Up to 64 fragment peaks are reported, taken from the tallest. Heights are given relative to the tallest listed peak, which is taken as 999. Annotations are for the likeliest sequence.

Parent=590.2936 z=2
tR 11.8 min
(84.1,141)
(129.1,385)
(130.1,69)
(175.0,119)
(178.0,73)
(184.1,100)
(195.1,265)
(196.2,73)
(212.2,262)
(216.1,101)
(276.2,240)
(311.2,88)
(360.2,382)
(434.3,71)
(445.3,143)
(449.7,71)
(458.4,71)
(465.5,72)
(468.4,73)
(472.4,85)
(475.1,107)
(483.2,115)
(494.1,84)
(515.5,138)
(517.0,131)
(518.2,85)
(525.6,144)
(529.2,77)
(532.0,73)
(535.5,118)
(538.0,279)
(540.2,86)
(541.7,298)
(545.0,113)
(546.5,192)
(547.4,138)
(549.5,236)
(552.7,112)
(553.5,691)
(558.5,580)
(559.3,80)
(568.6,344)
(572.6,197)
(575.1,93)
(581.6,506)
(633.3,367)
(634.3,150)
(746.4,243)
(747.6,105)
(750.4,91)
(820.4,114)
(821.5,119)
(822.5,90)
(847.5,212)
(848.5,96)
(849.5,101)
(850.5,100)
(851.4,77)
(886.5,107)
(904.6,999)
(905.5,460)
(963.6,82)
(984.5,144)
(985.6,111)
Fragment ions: 175.0 is y1 | 276.2 is b2 | 360.2 is y3 | 434.3 is b4 | 458.4 is y4-NH3 | 517.0 is y10(2+) | 581.6 is p-H2O(2+) | 633.3 is y6 | 746.4 is y7 | 747.6 is y7 isotope | 820.4 is b8 | 847.5 is y8 | 848.5 is y8 isotope | 886.5 is y9-H2O | 904.6 is y9 | 905.5 is y9 isotope
Interpretation: M(ox)KGTLSADQGR
Confidence: 99%
Molecular formula: C46H82N16O18S
Error: +1.1 ppm
Share of listed intensity explained: 36%
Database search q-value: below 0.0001
Source protein: Uncharacterized protein (TGME49_232030, A0A125YM25)
Position in protein: 141-151
Species: Toxoplasma gondii
Observed mass: 1178.573 Da

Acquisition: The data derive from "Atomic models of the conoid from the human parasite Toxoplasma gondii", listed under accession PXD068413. The biological source of the sample is Toxoplasma gondii. Proteins were cut into peptides with trypsin. The instrument used was Orbitrap Eclipse. Fragment tolerance: 0.5 m/z.